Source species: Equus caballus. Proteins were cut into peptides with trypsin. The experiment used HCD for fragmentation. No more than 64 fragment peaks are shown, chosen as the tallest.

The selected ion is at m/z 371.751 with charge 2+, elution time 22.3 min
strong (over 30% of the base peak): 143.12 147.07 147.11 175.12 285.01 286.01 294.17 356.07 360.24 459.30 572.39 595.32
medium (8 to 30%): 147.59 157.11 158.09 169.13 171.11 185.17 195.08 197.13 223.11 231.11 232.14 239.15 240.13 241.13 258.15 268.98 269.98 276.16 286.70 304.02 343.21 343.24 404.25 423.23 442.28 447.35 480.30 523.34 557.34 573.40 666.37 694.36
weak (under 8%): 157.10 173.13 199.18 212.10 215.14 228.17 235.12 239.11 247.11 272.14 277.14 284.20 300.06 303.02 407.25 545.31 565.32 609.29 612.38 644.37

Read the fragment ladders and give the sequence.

The precursor sits at m/z 371.751 with charge 2+, so the neutral mass is 741.487 Da.

We read the y series from the C-terminus, starting from water plus a proton (19.018):
y1 175.12: +156.10 = R
y2 232.14: +57.02 = G
y3 360.24: +128.10 = K
y4 459.30: +99.06 = V
y5 572.39: +113.09 = L/I
Difference between MH+ and the last y ion: 170.10 = a gap (could be A + V, or G + L/I, in either order)

b series, read from the N-terminus, beginning at a proton (1.007):
b2 171.11: +170.10 = a gap (could be A + V, or G + L/I, in either order)
b3 284.20: +113.09 = L/I

Result: [gap 170.10]LVKGR, incomplete where a mass is shown. L stands for leucine or isoleucine, which have the same mass.

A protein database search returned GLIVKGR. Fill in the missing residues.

- GL: calculated 170.106, observed 170.10
Its calculated mass is 741.486 Da, and the precursor gives 741.487.

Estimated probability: 99%
Peak annotations: 143.12 a2, 157.11 y1-H2O, 158.09 y1-NH3, 171.11 b2, 175.12 y1, 232.14 y2, 284.20 b3, 286.70 y5 2+, 343.21 y3-NH3, 360.24 y3, 442.28 y4-NH3, 459.30 y4, 572.39 y5